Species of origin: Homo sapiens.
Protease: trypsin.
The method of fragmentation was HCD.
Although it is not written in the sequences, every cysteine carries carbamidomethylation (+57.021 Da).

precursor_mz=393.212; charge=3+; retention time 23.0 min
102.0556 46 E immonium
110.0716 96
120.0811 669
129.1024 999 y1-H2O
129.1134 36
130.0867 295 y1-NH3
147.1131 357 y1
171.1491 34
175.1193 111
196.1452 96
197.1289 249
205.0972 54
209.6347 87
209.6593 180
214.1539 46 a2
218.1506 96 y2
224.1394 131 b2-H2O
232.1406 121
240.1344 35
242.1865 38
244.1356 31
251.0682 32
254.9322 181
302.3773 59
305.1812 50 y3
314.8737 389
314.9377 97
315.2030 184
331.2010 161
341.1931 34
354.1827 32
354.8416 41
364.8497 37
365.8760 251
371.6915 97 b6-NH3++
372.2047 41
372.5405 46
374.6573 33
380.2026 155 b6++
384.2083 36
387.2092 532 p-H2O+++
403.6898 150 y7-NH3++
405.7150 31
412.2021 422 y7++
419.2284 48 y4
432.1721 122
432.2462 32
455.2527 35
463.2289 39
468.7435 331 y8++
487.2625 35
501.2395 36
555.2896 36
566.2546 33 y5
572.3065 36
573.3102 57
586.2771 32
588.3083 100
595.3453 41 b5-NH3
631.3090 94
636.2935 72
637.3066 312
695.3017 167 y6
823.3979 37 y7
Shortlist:
1) QLIKEM[Oxidation]NSAK | 99%
Modifications: oxidation on M6 | Calculated mass: 1176.6173 Da | Bond coverage: 8 of 9 | Source protein: Tyrosine-protein kinase Fer (FER, P16591) | Precursor neutral mass: 1176.614 Da